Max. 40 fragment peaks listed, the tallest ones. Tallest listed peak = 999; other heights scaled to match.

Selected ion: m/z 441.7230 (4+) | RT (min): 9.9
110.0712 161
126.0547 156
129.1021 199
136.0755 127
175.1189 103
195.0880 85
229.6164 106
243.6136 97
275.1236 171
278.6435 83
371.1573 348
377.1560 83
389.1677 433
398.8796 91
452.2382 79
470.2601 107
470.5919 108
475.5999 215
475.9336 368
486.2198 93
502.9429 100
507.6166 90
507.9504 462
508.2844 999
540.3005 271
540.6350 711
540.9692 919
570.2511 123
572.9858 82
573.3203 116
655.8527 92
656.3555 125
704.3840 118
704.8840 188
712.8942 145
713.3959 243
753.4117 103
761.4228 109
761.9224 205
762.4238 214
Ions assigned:
452.2382  y8^2
398.8796  y10^3 +YK
570.2511  b6
129.1021  y1-H2O
110.0712  immonium H
136.0755  immonium Y
Best hit: DGGPKDYKTAHAYVNK 0.60
Precursor neutral mass: 1762.863 Da

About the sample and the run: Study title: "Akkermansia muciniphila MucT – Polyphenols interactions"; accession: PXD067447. Source species: Akkermansia muciniphila ATCC BAA-835. Sample details: strain: MucT (ATCC BAA-835); material: cells; medium: basal medium; treatment: vehicle control; time: 21 h. The proteins were cleaved with trypsin. Fragmentation was carried out by HCD, with Orbitrap Exploris 480 as the instrument.